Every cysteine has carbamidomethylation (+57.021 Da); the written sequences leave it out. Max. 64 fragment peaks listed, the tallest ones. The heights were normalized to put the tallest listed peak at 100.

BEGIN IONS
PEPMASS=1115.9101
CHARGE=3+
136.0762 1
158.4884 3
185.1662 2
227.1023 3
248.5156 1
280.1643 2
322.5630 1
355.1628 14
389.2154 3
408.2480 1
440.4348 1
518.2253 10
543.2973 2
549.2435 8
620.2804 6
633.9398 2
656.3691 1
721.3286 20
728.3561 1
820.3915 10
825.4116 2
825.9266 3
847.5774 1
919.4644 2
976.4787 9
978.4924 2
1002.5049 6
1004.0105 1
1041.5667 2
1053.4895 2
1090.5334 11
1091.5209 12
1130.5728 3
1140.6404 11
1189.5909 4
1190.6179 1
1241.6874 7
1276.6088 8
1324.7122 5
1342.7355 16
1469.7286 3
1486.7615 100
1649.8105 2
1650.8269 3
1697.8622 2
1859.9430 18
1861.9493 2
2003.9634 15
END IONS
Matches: {"VIGCLLEKQVTTPEQYPLSVNGVVTACNQK": "99%"}
Formula: C145H241N39O47S2; Monoisotopic mass: 3344.7108 Da; Precursor mass error: -0.7 ppm; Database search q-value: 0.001; Order not fixed by the main ion series: V1-L5, E7-Q9, P13-Q15, P17-L18, N28-K30
Assigned peaks:
* 1486.7615 = y(14)
* 721.3286 = y(6)
* 1859.9430 = b(16)
* 1342.7355 = b(12)
* 2003.9634 = y(18)
* 1140.6404 = b(10)
* 1090.5334 = y(10)
* 518.2253 = internal PEQY
* 820.3915 = y(7)
* 976.4787 = y(9)
* 1276.6088 = y(12)
* 549.2435 = y(4)
* 1241.6874 = b(11)
* 1002.5049 = y(18)(2+)
* 620.2804 = y(5)
* 1324.7122 = b(12)-H2O
* 1189.5909 = y(11)
* 227.1023 = internal PE
* 1469.7286 = y(14)-NH3
* 389.2154 = y(3)
* 1650.8269 = y(15)+i
* 1041.5667 = b(9)
* 1649.8105 = y(15)
* 543.2973 = b(5)
* 825.4116 = y(15)(2+)
* 185.1662 = a(2)
* 919.4644 = y(8)
* 656.3691 = b(6)
* 728.3561 = internal PEQYPL
* 136.0762 = imm. Y

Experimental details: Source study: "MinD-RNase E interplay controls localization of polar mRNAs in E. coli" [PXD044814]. Species of origin: Escherichia coli. Experimental condition: strain: chi1488 (minicell-producing); material: minicells (cell poles); extract: anti-GFP pull-down of MS2-GFP-bound RNA, on-bead tryptic digest. The digest was prepared with trypsin. Run on Q Exactive Plus. Where isotope peaks gave a fragment's charge, it was converted to its singly charged m/z.